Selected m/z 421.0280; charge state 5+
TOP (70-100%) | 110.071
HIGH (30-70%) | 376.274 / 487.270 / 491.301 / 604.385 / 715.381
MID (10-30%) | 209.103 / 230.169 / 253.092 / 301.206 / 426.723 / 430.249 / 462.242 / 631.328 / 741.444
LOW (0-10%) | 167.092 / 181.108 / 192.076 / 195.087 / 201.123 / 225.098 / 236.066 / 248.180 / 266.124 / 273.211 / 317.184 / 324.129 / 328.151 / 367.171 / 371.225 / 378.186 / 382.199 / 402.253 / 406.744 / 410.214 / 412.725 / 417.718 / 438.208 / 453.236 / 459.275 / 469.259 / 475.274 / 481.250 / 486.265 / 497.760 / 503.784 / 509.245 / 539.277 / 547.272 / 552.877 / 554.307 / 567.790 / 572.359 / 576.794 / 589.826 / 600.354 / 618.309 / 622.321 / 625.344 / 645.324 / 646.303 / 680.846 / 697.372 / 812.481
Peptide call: [TMT6plex]-AEGLDHAATGHAHLDK[TMT6plex] (99%)
Formula: C85[13C]8H147N25[15N]2O28; Calculated monoisotopic mass: 2100.1118 Da; Error: -3.9 ppm; Share of listed intensity explained: 87%; Bonds covered: 15 of 15; Protein: CobW/HypB/UreG nucleotide-binding domain-containing protein (CTHT_0033040, G0S5I1)
Annotated peaks: {"110.071": "Imm-H", "167.092": "internal GH-CO", "181.108": "internal HA-CO", "195.087": "internal GH", "209.103": "internal HA", "225.098": "internal DH-CO", "230.169": "tag ion", "253.092": "internal DH", "266.124": "internal GHA", "273.211": "a1", "301.206": "b1", "317.184": "y6+++", "324.129": "internal DHA", "367.171": "internal ATGH", "371.225": "y4++", "376.274": "y1", "402.253": "a2", "406.744": "y5++", "417.718": "b6-H2O++", "426.723": "b6++", "430.249": "b2", "453.236": "b7-H2O++", "459.275": "a3", "462.242": "b7++", "469.259": "b3-H2O", "475.274": "y6++", "487.270": "b3", "491.301": "y2", "497.760": "b8++", "503.784": "y7++", "539.277": "b9-H2O++", "554.307": "y8++", "567.790": "b10-H2O++", "572.359": "a4", "576.794": "b10++", "589.826": "y9++", "600.354": "b4", "604.385": "y3", "625.344": "y10++", "645.324": "b11++", "680.846": "b12++", "697.372": "b5-H2O", "715.381": "b5", "741.444": "y4", "812.481": "y5"}

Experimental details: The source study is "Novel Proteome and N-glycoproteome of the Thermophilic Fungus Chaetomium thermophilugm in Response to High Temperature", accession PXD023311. The sample comes from Thermochaetoides thermophila. The proteins underwent trypsin digestion. The mass spectrometer used was Q Exactive Plus, with HCD as the fragmentation method.